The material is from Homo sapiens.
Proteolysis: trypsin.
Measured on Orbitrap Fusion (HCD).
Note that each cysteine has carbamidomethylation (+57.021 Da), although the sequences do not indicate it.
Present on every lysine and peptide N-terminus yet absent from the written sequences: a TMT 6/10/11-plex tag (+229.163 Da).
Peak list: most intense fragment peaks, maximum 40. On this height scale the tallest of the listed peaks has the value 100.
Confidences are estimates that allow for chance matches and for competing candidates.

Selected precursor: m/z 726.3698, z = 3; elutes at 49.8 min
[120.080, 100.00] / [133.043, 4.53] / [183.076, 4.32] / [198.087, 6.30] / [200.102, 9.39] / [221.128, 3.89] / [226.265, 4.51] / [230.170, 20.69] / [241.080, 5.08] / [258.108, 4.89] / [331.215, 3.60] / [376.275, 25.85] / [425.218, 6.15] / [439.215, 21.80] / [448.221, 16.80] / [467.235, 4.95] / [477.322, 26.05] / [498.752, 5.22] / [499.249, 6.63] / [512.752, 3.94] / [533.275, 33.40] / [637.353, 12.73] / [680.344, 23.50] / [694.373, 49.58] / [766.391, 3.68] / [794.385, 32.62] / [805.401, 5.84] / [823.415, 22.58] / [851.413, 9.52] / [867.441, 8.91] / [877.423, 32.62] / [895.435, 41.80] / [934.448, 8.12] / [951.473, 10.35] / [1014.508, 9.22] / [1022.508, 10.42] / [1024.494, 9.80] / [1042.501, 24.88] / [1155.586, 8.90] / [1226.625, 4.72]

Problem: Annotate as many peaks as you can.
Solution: y1 at 376.28; y2 at 477.32; y3 at 637.35; y4 at 694.37; y5 at 823.42; y6 at 951.47; y7 at 1022.51; b1 at 331.22; b3 at 533.28; b4 at 680.34; b5 at 794.39; b6 at 895.44; b7 at 1042.50; b8 at 1155.59; b9 at 1226.63; y5-H2O at 805.40; y6-NH3 at 934.45; y6-H2O(2+) at 467.24; b6-H2O at 877.42; b7-H2O at 1024.49; a5 at 766.39; a6 at 867.44; a7 at 1014.51; int. AQ at 200.10; int. QE at 258.11; Imm-F at 120.08; Imm-C(cam) at 133.04; whole tag at 230.17

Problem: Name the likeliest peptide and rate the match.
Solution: TSDFNTFLAQEGCTK [almost certain, 99%]

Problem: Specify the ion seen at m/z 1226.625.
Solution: The peak at m/z 1226.625 belongs to b9, i.e. the first 9 residues (TSDFNTFLA), charge 1+.

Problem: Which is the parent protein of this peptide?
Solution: Cysteine and histidine-rich domain-containing protein 1 (CHORDC1, Q9UHD1), residues 199 to 213.

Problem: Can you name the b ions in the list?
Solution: b1, b3, b4, b5, b6, b7, b8 and b9.